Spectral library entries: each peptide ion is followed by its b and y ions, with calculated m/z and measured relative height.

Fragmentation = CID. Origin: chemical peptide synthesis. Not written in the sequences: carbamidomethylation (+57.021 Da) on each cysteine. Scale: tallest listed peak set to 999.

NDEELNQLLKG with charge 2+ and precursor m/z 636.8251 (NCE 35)
1069.516 ... 999 [b9+]
1043.573 ... 220 [y9+]
956.432 ... 190 [b8+]
914.531 ... 300 [y8+]
843.348 ... 130 [b7+]
785.488 ... 310 [y7+]
715.289 ... 90 [b6+]
672.404 ... 430 [y6+]
601.246 ... 350 [b5+]
599.309 ... 190 [b10++]
579.804 ... 50 [y10++]
558.361 ... 120 [y5+]
522.290 ... 90 [y9++]
488.162 ... 210 [b4+]
457.769 ... 10 [y8++]
430.302 ... 180 [y4+]
393.248 ... 10 [y7++]
359.120 ... 210 [b3+]
317.218 ... 170 [y3+]
230.077 ... 130 [b2+]
204.134 ... 290 [y2+]

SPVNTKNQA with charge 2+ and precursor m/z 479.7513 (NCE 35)
869.448 ... 40 [b8+]
774.410 ... 759 [y7+]
741.389 ... 160 [b7+]
499.251 ... 80 [b5+]
460.251 ... 40 [y4+]
435.227 ... 999 [b8++]
387.709 ... 599 [y7++]
185.092 ... 240 [b2+]

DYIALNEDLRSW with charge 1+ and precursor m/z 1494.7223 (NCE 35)
1379.695 ... 999 [y11+]
1290.632 ... 70 [b11+]
1216.632 ... 20 [y10+]
1203.600 ... 110 [b10+]
1103.548 ... 30 [y9+]
1032.511 ... 20 [y8+]
919.427 ... 10 [y7+]
819.388 ... 10 [b7+]
676.341 ... 40 [y5+]
561.314 ... 270 [y4+]